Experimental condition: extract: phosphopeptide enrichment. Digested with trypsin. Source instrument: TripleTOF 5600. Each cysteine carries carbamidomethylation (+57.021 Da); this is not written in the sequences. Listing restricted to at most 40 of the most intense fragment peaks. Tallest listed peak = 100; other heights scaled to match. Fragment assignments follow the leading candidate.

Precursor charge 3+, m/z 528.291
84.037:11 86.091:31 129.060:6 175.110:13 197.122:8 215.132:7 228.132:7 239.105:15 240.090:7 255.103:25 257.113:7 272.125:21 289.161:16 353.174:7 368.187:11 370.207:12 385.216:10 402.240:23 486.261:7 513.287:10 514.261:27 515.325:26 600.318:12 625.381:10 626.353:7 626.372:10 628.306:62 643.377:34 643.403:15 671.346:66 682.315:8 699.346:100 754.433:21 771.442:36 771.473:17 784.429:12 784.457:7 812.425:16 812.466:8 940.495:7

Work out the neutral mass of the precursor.
In daltons, 1581.851, from (m/z − 1.00728) × 3.

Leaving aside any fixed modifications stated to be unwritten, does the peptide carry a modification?
None.

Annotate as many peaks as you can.
internal IN at 228.132, y2 at 289.161, b3-NH3 at 368.187, internal IQQ at 370.207, b3 at 385.216, y3 at 402.240, b4 at 514.261, y4 at 515.325, y5-NH3 at 626.353, b5 at 628.306, y5 at 643.377, a6 at 671.346, b6-NH3 at 682.315, b6 at 699.346, y6-NH3 at 754.433, y6 at 771.442, a7 at 784.429, b7 at 812.425, b8 at 940.495

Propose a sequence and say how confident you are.
DRLENAIQQLINR (near certain)

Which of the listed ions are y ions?
y2, y3, y4, y5 and y6.

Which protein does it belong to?
Surfactin synthase subunit 2 (srfAB, Q04747), residues 1095 to 1107.